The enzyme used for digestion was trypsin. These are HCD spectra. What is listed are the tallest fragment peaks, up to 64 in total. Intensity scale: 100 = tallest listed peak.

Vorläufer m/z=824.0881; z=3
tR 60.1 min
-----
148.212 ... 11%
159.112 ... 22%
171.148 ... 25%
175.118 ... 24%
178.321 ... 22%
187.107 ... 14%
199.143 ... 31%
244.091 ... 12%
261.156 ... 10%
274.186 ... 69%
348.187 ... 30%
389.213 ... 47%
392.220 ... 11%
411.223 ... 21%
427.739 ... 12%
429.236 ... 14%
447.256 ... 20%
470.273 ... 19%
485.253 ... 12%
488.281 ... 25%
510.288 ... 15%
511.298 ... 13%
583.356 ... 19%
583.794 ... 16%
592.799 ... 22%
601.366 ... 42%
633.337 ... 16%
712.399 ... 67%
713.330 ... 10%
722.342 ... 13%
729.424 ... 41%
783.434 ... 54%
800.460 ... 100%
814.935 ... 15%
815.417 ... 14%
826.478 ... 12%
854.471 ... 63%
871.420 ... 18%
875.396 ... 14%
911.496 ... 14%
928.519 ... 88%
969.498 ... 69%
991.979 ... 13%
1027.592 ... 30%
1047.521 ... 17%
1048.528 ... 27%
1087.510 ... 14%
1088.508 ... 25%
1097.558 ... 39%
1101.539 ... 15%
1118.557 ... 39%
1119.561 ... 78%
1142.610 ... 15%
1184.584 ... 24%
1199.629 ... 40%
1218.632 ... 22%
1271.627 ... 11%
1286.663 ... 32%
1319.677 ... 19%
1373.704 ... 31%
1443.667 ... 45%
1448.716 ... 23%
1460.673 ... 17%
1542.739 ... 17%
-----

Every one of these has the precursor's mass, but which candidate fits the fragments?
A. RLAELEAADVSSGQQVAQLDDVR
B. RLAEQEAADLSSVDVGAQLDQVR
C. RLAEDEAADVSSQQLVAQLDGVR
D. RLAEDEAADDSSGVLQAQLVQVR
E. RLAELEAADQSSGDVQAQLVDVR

E, which is RLAELEAADQSSGDVQAQLVDVR. b and y ions matched: 12 for A, 10 for B, 3 for C, 3 for D and 30 for E.

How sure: very strong, 99%
Interpreted peaks:
800.460 → y7
928.519 → y8
969.498 → b9
274.186 → y2
712.399 → b6
854.471 → b8
783.434 → b7
389.213 → y3
1443.667 → b14
601.366 → y5
729.424 → y6
1199.629 → y11
1097.558 → b10
1286.663 → y12
1373.704 → y13
1027.592 → y9
348.187 → b6-17^2+
488.281 → y4
1184.584 → b11
175.118 → y1
592.799 → b11^2+
583.356 → b5
470.273 → b4
871.420 → b17^2+
1542.739 → b15
583.794 → b11-18^2+
1142.610 → y10
911.496 → y8-17
722.342 → b14^2+
485.253 → b9^2+
826.478 → a8
244.091 → int(DQ)
427.739 → b8^2+
1271.627 → b12
392.220 → b7^2+
713.330 → b14-18^2+